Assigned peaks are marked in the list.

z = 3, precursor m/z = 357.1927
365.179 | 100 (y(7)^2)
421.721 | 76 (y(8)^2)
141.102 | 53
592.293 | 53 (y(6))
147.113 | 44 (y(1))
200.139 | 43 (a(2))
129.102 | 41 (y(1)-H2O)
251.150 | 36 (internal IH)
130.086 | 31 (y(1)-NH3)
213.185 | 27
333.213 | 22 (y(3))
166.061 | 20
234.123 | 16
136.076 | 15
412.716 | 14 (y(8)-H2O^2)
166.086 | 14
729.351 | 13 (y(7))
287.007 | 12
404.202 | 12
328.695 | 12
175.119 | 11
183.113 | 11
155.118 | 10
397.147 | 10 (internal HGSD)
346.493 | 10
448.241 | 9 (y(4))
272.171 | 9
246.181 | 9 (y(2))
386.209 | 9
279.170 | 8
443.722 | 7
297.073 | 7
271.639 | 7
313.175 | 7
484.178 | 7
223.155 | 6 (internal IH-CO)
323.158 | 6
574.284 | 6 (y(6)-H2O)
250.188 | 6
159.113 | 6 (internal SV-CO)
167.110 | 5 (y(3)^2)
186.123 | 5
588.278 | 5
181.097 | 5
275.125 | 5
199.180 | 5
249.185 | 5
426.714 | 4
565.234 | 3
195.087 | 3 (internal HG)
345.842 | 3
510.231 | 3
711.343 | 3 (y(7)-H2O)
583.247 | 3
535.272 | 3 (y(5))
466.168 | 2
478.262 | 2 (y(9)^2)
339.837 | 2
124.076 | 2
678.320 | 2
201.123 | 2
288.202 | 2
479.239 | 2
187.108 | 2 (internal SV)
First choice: NIIHGSDSVK
Est. probability: 0.99
Theoretical neutral mass: 1068.5564 Da | Error: -0.1 ppm | Bond coverage: 9 of 9 | Order taken from the database: none

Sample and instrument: The sample comes from Homo sapiens. Sample details: strain: LX-2; material: hepatic stellate cell lysate (in vitro labeling); comparison: 10 µM DP-PT probe versus 10 µM DP-PT probe plus 50 µM DP. The protein sample was treated with trypsin for digestion. Peptides were fragmented with HCD and the spectra were recorded on Q Exactive.